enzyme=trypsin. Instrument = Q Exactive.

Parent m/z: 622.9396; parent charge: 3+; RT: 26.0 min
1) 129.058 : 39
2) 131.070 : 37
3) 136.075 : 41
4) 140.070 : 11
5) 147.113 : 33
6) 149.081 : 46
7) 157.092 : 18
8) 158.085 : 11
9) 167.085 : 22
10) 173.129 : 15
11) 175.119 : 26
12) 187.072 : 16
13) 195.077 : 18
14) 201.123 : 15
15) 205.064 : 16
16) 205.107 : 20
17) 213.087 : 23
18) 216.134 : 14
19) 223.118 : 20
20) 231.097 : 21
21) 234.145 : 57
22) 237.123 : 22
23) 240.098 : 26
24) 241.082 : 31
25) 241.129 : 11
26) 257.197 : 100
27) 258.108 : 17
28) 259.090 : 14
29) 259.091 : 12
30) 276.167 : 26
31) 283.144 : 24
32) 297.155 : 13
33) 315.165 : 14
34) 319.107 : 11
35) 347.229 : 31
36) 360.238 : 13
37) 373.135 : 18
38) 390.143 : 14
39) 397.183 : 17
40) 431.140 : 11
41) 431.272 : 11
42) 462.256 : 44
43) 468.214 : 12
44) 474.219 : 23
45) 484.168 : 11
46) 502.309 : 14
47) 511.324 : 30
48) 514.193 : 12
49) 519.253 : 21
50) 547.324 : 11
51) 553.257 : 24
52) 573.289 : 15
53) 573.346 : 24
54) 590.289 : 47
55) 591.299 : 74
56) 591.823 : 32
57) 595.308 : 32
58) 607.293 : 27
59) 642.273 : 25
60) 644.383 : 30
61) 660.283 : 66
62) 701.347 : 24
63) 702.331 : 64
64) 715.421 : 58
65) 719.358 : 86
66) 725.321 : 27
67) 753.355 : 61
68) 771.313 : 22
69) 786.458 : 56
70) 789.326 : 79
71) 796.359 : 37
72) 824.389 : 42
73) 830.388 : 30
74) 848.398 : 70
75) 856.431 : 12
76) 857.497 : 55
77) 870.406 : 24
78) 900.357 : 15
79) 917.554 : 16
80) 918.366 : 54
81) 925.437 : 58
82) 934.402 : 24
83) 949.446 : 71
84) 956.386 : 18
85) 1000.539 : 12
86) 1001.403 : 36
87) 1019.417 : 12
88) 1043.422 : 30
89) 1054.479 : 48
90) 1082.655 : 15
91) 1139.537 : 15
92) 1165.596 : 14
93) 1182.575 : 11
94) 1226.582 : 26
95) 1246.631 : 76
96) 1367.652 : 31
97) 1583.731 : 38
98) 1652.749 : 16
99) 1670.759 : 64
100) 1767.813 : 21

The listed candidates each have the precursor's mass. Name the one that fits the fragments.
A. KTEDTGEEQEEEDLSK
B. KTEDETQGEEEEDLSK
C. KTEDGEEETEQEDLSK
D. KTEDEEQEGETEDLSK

Choice C (KTEDGEEETEQEDLSK). Ion matches (b and y): 6 for A, 6 for B, 13 for C and 6 for D.

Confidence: firm, 99%
Interpreted peaks: y_1 at 147.113 | y_2-H2O at 216.134 | y_4-NH3++ at 223.118 | y_2 at 234.145 | y_3 at 347.229 | int(QED) at 373.135 | int(EDGE) at 431.140 | y_4 at 462.256 | b_4 at 474.219 | y_5-H2O at 573.289 | y_5 at 591.299 | b_6-H2O at 642.273 | b_6 at 660.283 | y_6-H2O at 701.347 | y_6-NH3 at 702.331 | y_6 at 719.358 | b_7-H2O at 771.313 | b_7 at 789.326 | y_7-H2O at 830.388 | y_7 at 848.398 | b_8-H2O at 900.357 | b_8 at 918.366 | y_8 at 949.446 | b_9-H2O at 1001.403 | b_9 at 1019.417
Probable second peptide in the scan: TPSSEGGAKETAYANETR (3+), giving y_1 at 175.119 | y_2 at 276.167 | y_4 at 519.253 | y_5 at 590.289 | y_6 at 753.355 | y_7 at 824.389 | y_8 at 925.437 | y_9 at 1054.479 | y_10 at 1182.575 | y_13 at 1367.652 | y_15 at 1583.731 | y_16 at 1670.759 | y_17 at 1767.813